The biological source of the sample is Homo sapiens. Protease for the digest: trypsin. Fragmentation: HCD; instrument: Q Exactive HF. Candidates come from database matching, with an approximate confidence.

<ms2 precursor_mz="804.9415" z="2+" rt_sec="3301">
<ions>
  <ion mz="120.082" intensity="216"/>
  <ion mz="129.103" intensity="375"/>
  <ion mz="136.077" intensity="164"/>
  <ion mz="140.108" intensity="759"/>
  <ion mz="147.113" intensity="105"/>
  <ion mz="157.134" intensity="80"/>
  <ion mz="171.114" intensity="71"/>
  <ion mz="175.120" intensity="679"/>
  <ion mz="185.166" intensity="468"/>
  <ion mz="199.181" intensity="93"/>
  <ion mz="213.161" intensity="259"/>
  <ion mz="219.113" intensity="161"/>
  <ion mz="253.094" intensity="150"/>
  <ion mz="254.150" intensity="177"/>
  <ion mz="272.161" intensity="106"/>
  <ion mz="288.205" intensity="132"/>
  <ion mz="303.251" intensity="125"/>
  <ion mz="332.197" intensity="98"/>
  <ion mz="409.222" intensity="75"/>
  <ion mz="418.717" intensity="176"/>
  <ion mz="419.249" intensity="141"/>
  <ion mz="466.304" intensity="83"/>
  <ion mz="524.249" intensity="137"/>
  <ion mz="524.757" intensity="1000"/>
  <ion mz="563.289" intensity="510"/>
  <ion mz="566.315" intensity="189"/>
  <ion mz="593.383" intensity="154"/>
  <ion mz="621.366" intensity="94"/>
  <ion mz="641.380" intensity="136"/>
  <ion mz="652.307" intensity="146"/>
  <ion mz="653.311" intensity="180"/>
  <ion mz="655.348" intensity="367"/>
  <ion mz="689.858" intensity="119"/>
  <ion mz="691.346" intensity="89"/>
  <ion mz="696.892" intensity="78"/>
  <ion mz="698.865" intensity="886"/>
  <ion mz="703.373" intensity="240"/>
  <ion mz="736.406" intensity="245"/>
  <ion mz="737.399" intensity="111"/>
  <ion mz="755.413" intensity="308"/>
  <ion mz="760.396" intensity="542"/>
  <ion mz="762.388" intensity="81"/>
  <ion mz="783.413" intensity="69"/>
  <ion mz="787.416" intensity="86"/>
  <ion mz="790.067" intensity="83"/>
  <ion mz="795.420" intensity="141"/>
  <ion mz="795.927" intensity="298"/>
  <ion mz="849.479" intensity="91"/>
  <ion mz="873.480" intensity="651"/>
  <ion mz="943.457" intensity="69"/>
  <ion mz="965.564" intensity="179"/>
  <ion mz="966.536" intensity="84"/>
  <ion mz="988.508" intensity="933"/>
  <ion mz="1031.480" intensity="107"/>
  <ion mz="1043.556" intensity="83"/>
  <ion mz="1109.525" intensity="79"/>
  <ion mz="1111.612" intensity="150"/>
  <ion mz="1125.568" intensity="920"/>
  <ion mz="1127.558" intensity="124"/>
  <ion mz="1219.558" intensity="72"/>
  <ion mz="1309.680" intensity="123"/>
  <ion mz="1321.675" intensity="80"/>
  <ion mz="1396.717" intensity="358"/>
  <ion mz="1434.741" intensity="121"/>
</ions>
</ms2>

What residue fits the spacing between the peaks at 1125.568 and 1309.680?
With a residue mass of 184.121, lysine (K) with propionylation matches the gap of 184.112.

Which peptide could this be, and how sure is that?
VISK[Propionyl]HDLGHFMLR, very likely, 90%

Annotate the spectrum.
120.082 = F immonium | 171.114 = int LG | 175.120 = y1 | 185.166 = a2 | 213.161 = b2 | 253.094 = int HD | 254.150 = int SK[Propionyl]-H2O | 272.161 = int SK[Propionyl] | 288.205 = y2 | 409.222 = int SK[Propionyl]H | 419.249 = y3 | 466.304 = b4-H2O | 524.249 = int SK[Propionyl]HD | 563.289 = y9²⁺ | 566.315 = y4 | 593.383 = a5 | 621.366 = b5 | 655.348 = y10²⁺ | 689.858 = y11-H2O²⁺ | 698.865 = y11²⁺ | 703.373 = y5 | 736.406 = b6 | 755.413 = y12²⁺ | 760.396 = y6 | 795.927 = p-H2O²⁺ | 849.479 = b7 | 873.480 = y7 | 988.508 = y8 | 1043.556 = b9 | 1125.568 = y9 | 1309.680 = y10 | 1321.675 = b11 | 1396.717 = y11

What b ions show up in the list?
b2, b5, b6, b7, b9 and b11.

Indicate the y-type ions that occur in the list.
y1, y2, y3, y4, y5, y6, y7, y8, y9, y10, y11 and y12.

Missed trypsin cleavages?
No missed cleavages.

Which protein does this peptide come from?
Flavin reductase (NADPH) (BLVRB, P30043), residues 175 to 187.